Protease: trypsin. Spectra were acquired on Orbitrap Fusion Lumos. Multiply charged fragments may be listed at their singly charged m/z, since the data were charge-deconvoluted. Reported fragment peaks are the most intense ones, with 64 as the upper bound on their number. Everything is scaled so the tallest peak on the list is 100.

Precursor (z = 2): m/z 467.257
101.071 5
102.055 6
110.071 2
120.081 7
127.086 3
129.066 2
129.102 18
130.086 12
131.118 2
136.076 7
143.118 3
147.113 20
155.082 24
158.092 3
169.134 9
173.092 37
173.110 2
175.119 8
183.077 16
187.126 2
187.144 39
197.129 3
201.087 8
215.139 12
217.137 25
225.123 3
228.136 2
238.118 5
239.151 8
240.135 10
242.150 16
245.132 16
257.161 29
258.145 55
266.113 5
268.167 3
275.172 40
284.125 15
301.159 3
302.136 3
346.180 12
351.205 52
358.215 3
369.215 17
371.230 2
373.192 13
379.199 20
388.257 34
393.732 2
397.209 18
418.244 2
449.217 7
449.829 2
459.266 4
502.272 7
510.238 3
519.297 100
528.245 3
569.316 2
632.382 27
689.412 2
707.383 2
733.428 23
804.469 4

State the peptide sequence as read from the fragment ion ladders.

With m/z 467.257 and charge 2+, the precursor has a neutral mass of 932.499 Da.

y ladder from the C-terminus, baseline water + proton = 19.018:
y1 147.113: +128.095 = K
y2 275.172: +128.059 = Q
y3 388.257: +113.085 = L/I
y4 519.297: +131.040 = M
y5 632.382: +113.085 = L/I
y6 733.428: +101.046 = T
y7 804.469: +71.041 = A
Gap from the last y ion to MH+: 129.04 = E

b series | from N-terminus | start H+ (1.007):
b2 201.087: +200.080 = perhaps A + E (order unknown)
b3 302.136: +101.049 = T

Result: EATIMIQK, 932.500 Da (calculated). Telling L from I takes more than these masses.

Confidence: secure
Annotated peaks: immonium Q (101.071), a_1 (102.055), y_1-18 (129.102), y_1-17 (130.086), y_1 (147.113), a_2 (173.092), b_2-18 (183.077), int TI-28 (187.144), int TI-18 (197.129), b_2 (201.087), int TI (215.139), int IM-28 (217.137), int IQ (242.150), int IM (245.132), y_2-18 (257.161), y_2-17 (258.145), y_2 (275.172), b_3-18 (284.125), b_3 (302.136), int TIM (346.180), y_6-18^2 (358.215), y_3-17 (371.230), int MIQ (373.192), y_3 (388.257), y_7-18^2 (393.732), b_4-18 (397.209), int TIMI (459.266), y_4-17 (502.272), y_4 (519.297), b_5-18 (528.245), y_5 (632.382), y_6 (733.428), y_7 (804.469)